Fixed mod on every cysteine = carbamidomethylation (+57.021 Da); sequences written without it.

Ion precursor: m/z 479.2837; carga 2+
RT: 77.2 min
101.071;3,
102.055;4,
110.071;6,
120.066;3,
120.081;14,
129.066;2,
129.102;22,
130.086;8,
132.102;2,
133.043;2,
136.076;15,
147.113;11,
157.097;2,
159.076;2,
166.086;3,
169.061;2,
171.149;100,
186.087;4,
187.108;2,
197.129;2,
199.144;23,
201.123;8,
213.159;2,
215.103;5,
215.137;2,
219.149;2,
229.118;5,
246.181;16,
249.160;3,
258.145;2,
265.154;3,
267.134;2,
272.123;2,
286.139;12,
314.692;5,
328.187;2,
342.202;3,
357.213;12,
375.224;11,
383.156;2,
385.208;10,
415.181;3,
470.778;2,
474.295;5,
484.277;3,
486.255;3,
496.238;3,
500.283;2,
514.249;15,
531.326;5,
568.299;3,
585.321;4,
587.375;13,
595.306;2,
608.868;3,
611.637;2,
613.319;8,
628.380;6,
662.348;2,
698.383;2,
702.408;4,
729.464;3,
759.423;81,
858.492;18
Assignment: VVGDIVEVK
Confidence in the match: 0.50
Close rivals: VVGDLVEVK, 0.50
These differ only by I and L, which have the same mass.
Fragment ions (first sequence): a(2) 171.15 | y(7) 759.42 | b(2) 199.14 | y(1)-H2O 129.10 | y(8) 858.49 | y(2) 246.18 | y(5) 587.38 | y(3)-H2O 357.21 | int GDI 286.14 | y(1) 147.11 | y(3) 375.22 | int VGDI 385.21 | y(1)-NH3 130.09 | int DI-CO 201.12 | y(4) 474.30 | int DI 229.12 | y(6) 702.41 | E immonium 102.06 | b(5) 484.28 | int IVE 342.20 | int VGD 272.12 | int IV 213.16 | int VG 157.10 | int DIV 328.19

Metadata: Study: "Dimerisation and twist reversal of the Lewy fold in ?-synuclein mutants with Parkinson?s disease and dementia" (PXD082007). Taxon: Homo sapiens. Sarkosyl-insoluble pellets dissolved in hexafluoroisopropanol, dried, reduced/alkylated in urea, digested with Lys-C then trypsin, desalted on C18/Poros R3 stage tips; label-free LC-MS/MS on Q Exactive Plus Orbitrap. The sample: material: brain; extract: sarkosyl-insoluble fraction; method: label-free LC-MS/MS, Q Exactive Plus. For digestion, trypsin was used. How were the ions fragmented? By HCD.